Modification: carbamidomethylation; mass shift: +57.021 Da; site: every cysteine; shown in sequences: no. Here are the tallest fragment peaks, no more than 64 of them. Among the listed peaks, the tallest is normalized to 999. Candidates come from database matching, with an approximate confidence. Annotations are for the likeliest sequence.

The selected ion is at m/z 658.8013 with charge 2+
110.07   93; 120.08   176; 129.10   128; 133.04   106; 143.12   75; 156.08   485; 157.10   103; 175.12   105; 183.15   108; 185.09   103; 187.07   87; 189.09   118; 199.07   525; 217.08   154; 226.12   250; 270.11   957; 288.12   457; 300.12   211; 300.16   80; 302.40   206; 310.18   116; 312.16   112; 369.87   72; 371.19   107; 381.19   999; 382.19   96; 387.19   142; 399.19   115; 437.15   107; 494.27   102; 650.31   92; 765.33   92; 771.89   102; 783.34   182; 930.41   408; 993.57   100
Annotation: 156.08 (y1 +H) | 381.19 (y3 +PQ) | 494.27 (y4 +L) | 783.34 (y6 +EC) | 930.41 (y7 +F) | 217.08 (b2 +DT) | 288.12 (b3 +A) | 387.19 (b4 +V) | 765.33 (y6-H2O) | 199.07 (b2-H2O) | 270.11 (b3-H2O) | 189.09 (a2) | 226.12 (internal PQ) | 437.15 (internal FEC) | 110.07 (immonium H) | 120.08 (immonium F) | 133.04 (immonium C(cam))
Putative peptide: DTAVFECLPQH 0.99
Modified residues: only the fixed ones
Elemental formula: C57H85N15O19S
Share of listed intensity explained: 72%
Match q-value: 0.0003
Precursor neutral mass: 1315.588 Da
Termini: one end was not made by the enzyme
Stretches of unproven order: D1-T2, E6-C7, P9-Q10

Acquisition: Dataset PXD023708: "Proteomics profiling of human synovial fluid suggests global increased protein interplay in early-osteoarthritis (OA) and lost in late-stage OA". The biological material was derived from Homo sapiens. Conditions of this sample: material: synovial fluid; clinical group: knee osteoarthritis. The sample was digested using trypsin. The spectra come from Q Exactive HF-X, and fragmentation was by HCD.